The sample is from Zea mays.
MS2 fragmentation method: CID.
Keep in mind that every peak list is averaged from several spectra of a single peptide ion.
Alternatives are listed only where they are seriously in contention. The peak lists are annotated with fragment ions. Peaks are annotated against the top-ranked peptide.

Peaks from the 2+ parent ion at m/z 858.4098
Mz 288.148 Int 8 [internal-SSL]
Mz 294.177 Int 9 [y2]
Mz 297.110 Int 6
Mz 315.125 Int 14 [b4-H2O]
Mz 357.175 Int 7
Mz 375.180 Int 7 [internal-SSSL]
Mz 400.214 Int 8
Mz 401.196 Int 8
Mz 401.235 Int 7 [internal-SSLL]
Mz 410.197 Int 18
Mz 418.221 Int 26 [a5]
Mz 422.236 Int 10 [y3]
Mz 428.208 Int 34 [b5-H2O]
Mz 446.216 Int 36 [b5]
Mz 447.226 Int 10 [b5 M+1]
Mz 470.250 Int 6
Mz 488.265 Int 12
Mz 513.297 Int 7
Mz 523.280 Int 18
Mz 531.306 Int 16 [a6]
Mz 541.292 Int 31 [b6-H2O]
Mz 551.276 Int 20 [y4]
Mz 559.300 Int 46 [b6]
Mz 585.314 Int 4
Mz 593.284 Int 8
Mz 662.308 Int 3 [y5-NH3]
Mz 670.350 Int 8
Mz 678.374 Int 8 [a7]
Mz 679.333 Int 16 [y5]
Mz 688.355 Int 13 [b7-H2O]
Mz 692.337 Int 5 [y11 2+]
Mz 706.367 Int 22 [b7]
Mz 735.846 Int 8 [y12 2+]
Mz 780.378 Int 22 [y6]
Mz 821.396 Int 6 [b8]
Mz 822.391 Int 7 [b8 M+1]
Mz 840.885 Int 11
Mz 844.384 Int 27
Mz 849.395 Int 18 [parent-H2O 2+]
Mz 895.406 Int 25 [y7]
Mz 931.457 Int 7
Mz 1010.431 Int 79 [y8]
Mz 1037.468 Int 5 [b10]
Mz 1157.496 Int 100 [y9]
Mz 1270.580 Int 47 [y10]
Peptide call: ASSSLLFDDTQEQFK [0.99]
Elemental formula: C75H114N18O28; Calculated monoisotopic mass: 1714.8050 Da; Explained intensity: 81%; Cleavages seen: 11 of 14; Order not shown by the fragments: A1-S3, F14-K15